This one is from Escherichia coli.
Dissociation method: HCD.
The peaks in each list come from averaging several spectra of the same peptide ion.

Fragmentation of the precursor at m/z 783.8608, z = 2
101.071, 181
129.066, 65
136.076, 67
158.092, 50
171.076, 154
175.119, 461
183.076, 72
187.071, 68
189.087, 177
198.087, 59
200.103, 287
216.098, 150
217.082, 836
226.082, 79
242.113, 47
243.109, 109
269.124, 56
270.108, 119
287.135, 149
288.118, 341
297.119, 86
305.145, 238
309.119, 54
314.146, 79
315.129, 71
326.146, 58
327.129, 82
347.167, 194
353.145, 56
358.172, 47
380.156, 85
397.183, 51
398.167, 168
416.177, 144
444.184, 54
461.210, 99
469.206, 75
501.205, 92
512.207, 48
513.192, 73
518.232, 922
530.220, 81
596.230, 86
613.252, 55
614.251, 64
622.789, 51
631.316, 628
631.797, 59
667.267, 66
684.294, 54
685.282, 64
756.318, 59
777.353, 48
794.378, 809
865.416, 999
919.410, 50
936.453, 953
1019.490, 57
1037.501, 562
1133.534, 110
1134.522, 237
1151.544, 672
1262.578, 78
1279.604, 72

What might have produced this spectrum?
TDAQNTAAYIGNGDR
Chance of being right: 99%

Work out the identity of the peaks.
865.416: y8, 936.453: y9, 518.232: y5, 217.082: b2, 794.378: y7, 1151.544: y11, 631.316: y6, 1037.501: y10, 175.119: y1, 288.118: b3, 200.103: internal AQ, 1134.522: y11-17, 347.167: y3, 101.071: imm. Q, 189.087: a2, 398.167: b4-18, 216.098: internal NT, 287.135: internal NTA, 416.177: b4, 270.108: b3-18, 1133.534: y11-18, 243.109: internal QN, 461.210: y4, 501.205: y5-17, 530.220: b5, 314.146: internal AQN, 1262.578: y12-17, 513.192: b5-17, 1279.604: y12, 315.129: internal DAQ, 187.071: internal DA, 136.076: imm. Y, 685.282: b7-17, 198.087: internal NT-18, 756.318: b8-17, 631.797: y12-17^2+, 1019.490: y10-18, 269.124: internal NTA-18, 613.252: b6-18, 684.294: b7-18, 444.184: y4-17, 158.092: y1-17, 777.353: y7-17, 512.207: b5-18, 358.172: internal NTAA

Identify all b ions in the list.
b2, b3, b4 and b5.